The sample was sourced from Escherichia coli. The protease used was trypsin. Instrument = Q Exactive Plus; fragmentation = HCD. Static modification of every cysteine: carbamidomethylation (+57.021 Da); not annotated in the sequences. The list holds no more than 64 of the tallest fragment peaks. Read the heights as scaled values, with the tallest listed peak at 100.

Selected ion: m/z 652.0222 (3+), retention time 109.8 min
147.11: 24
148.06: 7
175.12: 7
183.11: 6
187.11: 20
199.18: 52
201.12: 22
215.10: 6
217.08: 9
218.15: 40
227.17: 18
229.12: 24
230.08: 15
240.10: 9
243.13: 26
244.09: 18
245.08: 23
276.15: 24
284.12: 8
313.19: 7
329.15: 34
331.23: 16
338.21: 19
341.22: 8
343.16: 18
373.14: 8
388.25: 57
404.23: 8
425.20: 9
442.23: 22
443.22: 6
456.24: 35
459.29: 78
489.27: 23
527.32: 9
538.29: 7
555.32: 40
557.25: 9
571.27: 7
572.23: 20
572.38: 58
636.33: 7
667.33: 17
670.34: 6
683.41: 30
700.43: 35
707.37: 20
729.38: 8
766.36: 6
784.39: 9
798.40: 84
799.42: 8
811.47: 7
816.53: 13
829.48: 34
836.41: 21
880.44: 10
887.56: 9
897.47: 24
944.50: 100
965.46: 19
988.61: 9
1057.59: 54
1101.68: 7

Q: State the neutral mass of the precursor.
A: The expression (m/z − 1.00728) × 3 evaluates to 1953.045 Da.

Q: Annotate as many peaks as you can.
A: y1 +K 147.11 | y2 +A 218.15 | y3 +L 331.23 | y4 +G 388.25 | y5 +A 459.29 | y6 +L 572.38 | y7 +Q 700.43 | y9 +DE 944.50 | y10 +L 1057.59 | b2 +LI 227.17 | b3 +N 341.22 | b4 +D 456.24 | b5 +V 555.32 | b7 +QD 798.40 | b8 +V 897.47 | y2-NH3 201.12 | y7-NH3 683.41 | y8-H2O 811.47 | b5-NH3 538.29 | b8-NH3 880.44 | a2 199.18 | a5 527.32 | int(DV-CO) 187.11 | int(DV) 215.10 | int(DE-CO) 217.08 | int(LD) 229.12 | int(ND) 230.08 | int(QD) 244.09 | int(DE) 245.08 | int(QLA) 313.19 | int(NDV) 329.15 | int(IND) 343.16 | int(DEQ) 373.14 | int(INDV) 442.23

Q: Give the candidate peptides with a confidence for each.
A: LINDVQDVLDEQLAGLAK (0.99)